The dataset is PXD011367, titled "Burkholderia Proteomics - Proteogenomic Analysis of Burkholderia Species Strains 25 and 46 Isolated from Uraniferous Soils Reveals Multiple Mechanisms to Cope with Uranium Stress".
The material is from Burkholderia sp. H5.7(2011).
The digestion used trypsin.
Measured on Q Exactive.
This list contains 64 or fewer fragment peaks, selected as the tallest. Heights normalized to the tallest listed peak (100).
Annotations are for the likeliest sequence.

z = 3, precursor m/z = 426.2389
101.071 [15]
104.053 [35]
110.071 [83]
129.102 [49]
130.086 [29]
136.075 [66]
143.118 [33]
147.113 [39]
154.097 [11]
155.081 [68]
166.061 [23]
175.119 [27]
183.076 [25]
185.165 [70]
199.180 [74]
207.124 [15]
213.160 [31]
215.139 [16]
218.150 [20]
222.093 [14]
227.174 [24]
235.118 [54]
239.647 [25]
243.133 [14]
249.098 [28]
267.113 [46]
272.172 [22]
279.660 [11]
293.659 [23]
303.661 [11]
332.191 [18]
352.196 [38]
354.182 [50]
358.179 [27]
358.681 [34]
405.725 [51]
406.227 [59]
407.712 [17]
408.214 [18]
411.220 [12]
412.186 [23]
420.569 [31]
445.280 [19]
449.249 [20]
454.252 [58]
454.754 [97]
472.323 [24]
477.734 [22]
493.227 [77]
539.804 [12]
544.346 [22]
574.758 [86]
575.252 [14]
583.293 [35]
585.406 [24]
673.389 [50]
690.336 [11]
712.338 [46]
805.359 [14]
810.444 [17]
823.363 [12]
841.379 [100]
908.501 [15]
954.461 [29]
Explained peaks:
147.113	y1 +K
218.150	y2 +A
332.191	y3 +N
445.280	y4 +L
544.346	y5 +V
673.389	y6 +E
810.444	y7 +H
405.725	y7++
454.252	y8++ +P
129.102	y1-H2O
130.086	y1-NH3
183.076	b2-NH3
352.196	b4-H2O
449.249	b5-H2O
293.659	b6-H2O++
358.179	b7-H2O++
407.712	b8-H2O++
101.071	a1
110.071	immonium H
Peptide call: QAGLPHEVLNAK (confidence 0.99)
Modifications: none
Elemental formula: C56H93N17O17
Intensity explained: 28%
Order taken from the database: Q1-L4